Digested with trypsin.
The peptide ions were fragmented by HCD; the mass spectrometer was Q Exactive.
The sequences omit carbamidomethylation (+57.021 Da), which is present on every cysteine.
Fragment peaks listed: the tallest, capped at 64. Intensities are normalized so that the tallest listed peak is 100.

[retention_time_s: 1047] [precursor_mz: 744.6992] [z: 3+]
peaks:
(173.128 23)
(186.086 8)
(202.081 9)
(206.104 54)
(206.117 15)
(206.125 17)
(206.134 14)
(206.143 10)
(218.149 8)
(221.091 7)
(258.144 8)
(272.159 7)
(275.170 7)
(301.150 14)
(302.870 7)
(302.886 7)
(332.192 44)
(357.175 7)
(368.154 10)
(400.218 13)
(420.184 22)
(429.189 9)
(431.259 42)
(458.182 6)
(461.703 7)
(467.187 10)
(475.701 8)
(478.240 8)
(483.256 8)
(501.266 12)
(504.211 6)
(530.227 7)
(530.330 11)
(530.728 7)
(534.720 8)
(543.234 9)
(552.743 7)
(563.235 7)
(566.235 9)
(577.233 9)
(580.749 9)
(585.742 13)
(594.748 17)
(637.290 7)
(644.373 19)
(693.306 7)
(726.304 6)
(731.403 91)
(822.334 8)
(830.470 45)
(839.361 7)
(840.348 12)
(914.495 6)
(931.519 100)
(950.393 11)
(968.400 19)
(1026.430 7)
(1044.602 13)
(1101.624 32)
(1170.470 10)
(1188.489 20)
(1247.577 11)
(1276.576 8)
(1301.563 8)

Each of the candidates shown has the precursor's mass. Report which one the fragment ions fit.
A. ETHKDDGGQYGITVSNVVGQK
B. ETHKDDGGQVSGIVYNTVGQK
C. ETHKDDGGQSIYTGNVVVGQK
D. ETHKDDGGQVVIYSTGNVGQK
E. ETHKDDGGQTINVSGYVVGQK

Candidate A: ETHKDDGGQYGITVSNVVGQK. b and y ions that find a matching peak: 18 for A, 7 for B, 8 for C, 7 for D and 8 for E.

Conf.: very strong, 99%
Fragment assignments: y2 = 275.170; y3 = 332.192; y4 = 431.259; y5 = 530.330; y6 = 644.373; y7 = 731.403; y8 = 830.470; y9 = 931.519; y10 = 1044.602; y11 = 1101.624; b3 = 368.154; b6 = 726.304; b8 = 840.348; b9 = 968.400; b10++ = 566.235; b11 = 1188.489; b11++ = 594.748; b12 = 1301.563; y2-NH3 = 258.144; y9-NH3 = 914.495; b4-H2O = 478.240; b8-H2O = 822.334; b9-H2O = 950.393; b9-H2O++ = 475.701; b11-H2O = 1170.470; b11-H2O++ = 585.742; b13-NH3++ = 693.306; internal GQ = 186.086; internal SN = 202.081; internal YG = 221.091; internal GIT = 272.159; internal VSN = 301.150; internal VSNV = 400.218